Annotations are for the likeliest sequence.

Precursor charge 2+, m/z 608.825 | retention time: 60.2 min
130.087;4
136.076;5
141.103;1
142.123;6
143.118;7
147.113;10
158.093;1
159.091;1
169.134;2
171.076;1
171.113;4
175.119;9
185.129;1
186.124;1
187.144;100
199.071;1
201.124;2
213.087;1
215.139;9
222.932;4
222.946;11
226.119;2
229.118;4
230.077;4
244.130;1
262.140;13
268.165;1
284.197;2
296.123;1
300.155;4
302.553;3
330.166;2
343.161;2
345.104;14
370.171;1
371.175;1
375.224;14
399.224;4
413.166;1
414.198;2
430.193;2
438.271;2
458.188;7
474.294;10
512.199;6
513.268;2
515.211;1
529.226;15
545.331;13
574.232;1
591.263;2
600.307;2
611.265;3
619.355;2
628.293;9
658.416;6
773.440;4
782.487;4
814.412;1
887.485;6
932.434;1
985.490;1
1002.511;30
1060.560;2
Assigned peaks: 130.087 y1-NH3, 143.118 AV-CO internal, 147.113 y1, 171.113 AV internal, 185.129 IA internal, 187.144 a2, 201.124 ID-CO internal, 215.139 b2, 229.118 ID internal, 230.077 DN internal, 244.130 y2-H2O, 262.140 y2, 284.197 IAV internal, 300.155 DIA internal, 330.166 b3, 343.161 IDN internal, 345.104 DND internal, 375.224 y3, 399.224 DIAV internal, 414.198 NDIA internal, 458.188 IDND internal, 474.294 y4, 545.331 y5, 600.307 parent-NH3^2+, 658.416 y6, 773.440 y7, 887.485 y8, 985.490 y9-NH3, 1002.511 y9
Putative peptide: TIDNDIAVIDK, 99%
Modifications: none
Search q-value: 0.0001
From protein: ATP-dependent 6-phosphofructokinase (PFK, A0A151T133)
Protein positions: 265-275
Neutral mass: 1215.635 Da
Order not fixed by the main ion series: T1-I2

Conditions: Sample: Cajanus cajan. Leaf protein extraction, FASP digestion with trypsin, C18 stage-tip cleanup, LC-MS/MS on Q Exactive HF. Experimental condition: material: leaf. Proteins were subjected to digestion with trypsin. Mass spectrometer: Q Exactive HF.